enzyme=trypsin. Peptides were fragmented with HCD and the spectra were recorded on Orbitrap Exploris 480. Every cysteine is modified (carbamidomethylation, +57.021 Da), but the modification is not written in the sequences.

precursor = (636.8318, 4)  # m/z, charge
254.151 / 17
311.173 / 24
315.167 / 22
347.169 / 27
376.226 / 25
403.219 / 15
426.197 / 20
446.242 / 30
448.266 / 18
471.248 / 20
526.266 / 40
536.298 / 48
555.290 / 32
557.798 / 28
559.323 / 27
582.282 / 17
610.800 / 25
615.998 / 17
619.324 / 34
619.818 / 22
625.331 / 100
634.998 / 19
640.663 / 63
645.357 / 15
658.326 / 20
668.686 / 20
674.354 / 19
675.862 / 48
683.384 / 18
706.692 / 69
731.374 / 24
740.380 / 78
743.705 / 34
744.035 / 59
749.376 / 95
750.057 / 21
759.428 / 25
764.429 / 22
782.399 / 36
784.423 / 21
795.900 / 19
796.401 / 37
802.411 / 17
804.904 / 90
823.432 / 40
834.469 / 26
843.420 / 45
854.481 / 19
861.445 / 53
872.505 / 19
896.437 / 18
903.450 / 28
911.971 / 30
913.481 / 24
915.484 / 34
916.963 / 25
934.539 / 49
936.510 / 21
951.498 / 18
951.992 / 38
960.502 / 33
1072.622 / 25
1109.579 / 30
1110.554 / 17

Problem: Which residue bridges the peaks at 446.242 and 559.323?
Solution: Taking the difference yields 113.081, in agreement with leucine or isoleucine (L/I), residue mass 113.084.

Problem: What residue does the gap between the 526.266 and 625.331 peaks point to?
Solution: The difference is 99.065, which corresponds to valine (V), residue mass 99.068.

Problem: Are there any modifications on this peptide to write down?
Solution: No, there is none to report.

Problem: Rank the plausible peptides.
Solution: AKDPNVPTIEELQGHLQDIVDGR - 0.99

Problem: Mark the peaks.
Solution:
  347.169 y3
  446.242 y4
  559.323 y5
  674.354 y6
  802.411 y7
  915.484 y8
  1109.579 y10
  555.290 y10 2+
  619.324 y11 2+
  675.862 y12 2+
  740.380 y13 2+
  804.904 y14 2+
  861.445 y15 2+
  911.971 y16 2+
  960.502 y17 2+
  640.663 y17 3+
  782.399 y21 3+
  315.167 b3
  526.266 b5
  625.331 b6
  823.432 b8
  936.510 b9
  610.800 y11-NH3 2+
  731.374 y13-H2O 2+
  795.900 y14-H2O 2+
  796.401 y14-NH3 2+
  903.450 y16-NH3 2+
  951.498 y17-H2O 2+
  951.992 y17-NH3 2+
  403.219 b8-H2O 2+
  311.173 PNV internal
  426.197 DPNV internal

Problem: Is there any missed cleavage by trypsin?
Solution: The sequence shows 1: after K2.

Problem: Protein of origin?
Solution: Uncharacterized protein (MXAN_4553, Q1D3Q2), residues 88 to 110.

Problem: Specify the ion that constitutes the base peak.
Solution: m/z 625.331 is identified as b6, representing the first 6 residues (AKDPNV), charge 1+.

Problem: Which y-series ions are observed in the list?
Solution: y3, y4, y5, y6, y7, y8, y10, y11, y12, y13, y14, y15, y16, y17 and y21.